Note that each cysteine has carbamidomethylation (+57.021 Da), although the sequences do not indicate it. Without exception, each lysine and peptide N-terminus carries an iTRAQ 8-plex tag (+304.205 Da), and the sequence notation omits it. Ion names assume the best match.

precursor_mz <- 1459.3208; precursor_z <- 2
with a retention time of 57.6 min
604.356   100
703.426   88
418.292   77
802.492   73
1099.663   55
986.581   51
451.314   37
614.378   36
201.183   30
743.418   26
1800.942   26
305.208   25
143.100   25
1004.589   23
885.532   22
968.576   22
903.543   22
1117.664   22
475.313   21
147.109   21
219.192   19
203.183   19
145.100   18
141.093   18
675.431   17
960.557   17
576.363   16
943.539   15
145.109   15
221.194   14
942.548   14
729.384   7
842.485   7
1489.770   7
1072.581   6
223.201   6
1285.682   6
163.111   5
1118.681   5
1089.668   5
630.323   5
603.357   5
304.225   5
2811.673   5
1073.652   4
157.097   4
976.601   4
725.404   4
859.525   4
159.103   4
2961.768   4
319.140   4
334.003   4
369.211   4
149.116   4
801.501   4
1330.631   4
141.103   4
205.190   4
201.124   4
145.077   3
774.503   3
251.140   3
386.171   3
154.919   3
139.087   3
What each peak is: 201.124 [VT internal] | 305.208 [cleaved tag] | 319.140 [GFN internal] | 369.211 [PTIG internal] | 418.292 [b1] | 451.314 [y1] | 475.313 [b2] | 576.363 [a3] | 604.356 [b3] | 614.378 [y2] | 630.323 [PTIGFN internal] | 675.431 [a4] | 703.426 [b4] | 725.404 [y3-H2O] | 743.418 [y3] | 802.492 [b5] | 842.485 [y4] | 885.532 [b6-H2O] | 903.543 [b6] | 943.539 [y5] | 986.581 [b7-H2O] | 1004.589 [b7] | 1072.581 [y6] | 1089.668 [a8] | 1099.663 [b8-H2O] | 1117.664 [b8] | 1285.682 [y8] | 1489.770 [y10] | 1800.942 [y13]
Proposed sequence: LGEVVTTIPTIGFNVETVEYK
Posterior probability: 99%
Could also be: n/a
Mods: only the fixed ones
Matched intensity: 71%
Bonds covered: 16 of 20
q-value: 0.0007
Neutral mass: 2916.627 Da

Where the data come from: Source organism: Prorocentrum donghaiense. Cleaved with trypsin. Tandem mass spectra were obtained on Q Exactive by means of HCD fragmentation.